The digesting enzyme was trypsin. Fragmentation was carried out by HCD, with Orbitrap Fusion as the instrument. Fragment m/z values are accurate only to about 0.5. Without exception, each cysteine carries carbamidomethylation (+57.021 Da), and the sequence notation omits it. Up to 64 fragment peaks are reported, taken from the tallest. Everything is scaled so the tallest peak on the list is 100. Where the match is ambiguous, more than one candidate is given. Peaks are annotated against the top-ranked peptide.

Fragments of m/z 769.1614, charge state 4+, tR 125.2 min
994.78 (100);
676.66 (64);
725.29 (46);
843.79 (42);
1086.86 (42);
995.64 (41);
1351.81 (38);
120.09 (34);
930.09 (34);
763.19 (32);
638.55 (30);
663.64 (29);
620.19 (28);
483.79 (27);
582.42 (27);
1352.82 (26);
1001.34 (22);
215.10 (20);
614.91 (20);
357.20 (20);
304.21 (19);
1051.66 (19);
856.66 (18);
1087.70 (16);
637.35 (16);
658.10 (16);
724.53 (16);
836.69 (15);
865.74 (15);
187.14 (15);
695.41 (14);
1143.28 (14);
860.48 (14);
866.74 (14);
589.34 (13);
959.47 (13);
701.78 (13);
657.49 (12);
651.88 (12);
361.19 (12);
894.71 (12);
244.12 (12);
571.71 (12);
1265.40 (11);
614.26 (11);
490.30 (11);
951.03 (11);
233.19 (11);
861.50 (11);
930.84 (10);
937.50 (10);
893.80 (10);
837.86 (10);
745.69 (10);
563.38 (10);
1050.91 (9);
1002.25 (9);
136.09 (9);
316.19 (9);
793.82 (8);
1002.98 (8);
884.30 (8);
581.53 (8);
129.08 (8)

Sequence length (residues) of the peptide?
Length: 28 residues.

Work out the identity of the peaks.
233.19 is y2; 490.30 is b5-NH3; 563.38 is b10++; 620.19 is b11++; 663.64 is b6 or b18+++; 676.66 is b12++; 843.79 is b23+++; 856.66 is b16-H2O++ or y23+++; 865.74 is b16++; 930.09 is b17++; 994.78 is b18++; 1086.86 is y10 or b20++; 1143.28 is b21++; 1351.81 is b12; 1352.82 is b12 13C

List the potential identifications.
SGNTFRPEVHLLPPPSEELALNELVTLT, probability 0.99

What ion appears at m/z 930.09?
What appears at m/z 930.09 is b17++, namely the first 17 residues (SGNTFRPEVHLLPPPSE), charge 2+.